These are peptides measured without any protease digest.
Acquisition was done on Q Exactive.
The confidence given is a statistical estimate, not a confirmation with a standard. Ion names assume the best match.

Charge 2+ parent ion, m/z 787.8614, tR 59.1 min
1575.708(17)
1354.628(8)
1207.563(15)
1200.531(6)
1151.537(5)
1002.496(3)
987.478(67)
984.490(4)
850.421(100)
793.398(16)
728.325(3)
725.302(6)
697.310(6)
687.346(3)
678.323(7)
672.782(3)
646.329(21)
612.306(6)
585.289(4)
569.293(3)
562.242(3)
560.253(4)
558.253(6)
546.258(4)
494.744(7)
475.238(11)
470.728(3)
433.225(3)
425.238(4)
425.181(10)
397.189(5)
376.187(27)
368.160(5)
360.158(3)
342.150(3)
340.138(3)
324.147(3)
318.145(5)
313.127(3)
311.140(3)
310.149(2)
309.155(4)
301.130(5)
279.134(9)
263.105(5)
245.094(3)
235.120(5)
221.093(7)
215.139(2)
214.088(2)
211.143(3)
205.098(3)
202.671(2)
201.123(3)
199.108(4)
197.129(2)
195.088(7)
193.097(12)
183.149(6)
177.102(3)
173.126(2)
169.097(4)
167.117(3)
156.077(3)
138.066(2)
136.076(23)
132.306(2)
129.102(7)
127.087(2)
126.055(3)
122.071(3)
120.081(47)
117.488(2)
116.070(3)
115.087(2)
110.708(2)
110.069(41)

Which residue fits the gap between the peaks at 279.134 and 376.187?
With a residue mass of 97.053, proline (P) matches the gap of 97.053.

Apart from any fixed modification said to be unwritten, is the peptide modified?
No, none.

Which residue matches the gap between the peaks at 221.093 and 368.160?
The gap comes to 147.067. The residue that fits is phenylalanine (F), residue mass 147.068.

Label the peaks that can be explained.
279.134 y2 +PY | 376.187 y3 +P | 646.329 y6 +GGR | 793.398 y7 +F | 850.421 y8 +G | 987.478 y9 +H | 1207.563 y11 +GY | 1354.628 y12 +F | 221.093 b2 +GY | 368.160 b3 +F | 425.181 b4 +G | 725.302 b6 +YH | 193.097 a2 | 397.189 a4 | 697.310 a6 | 177.102 internal FG-CO | 195.088 internal HG | 205.098 internal FG | 301.130 internal YH | 311.140 internal YF | 110.069 immonium H | 120.081 immonium F | 136.076 immonium Y

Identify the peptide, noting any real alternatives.
GYFGYHGFGGRPPY (0.99)

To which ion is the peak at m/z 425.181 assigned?
m/z 425.181 represents b4, namely the first 4 residues (GYFG), charge 1+.

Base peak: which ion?
The peak at m/z 850.421 comes from y8, that is, the last 8 residues (GFGGRPPY), charge 1+.

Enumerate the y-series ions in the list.
y2, y3, y6, y7, y8, y9, y11 and y12.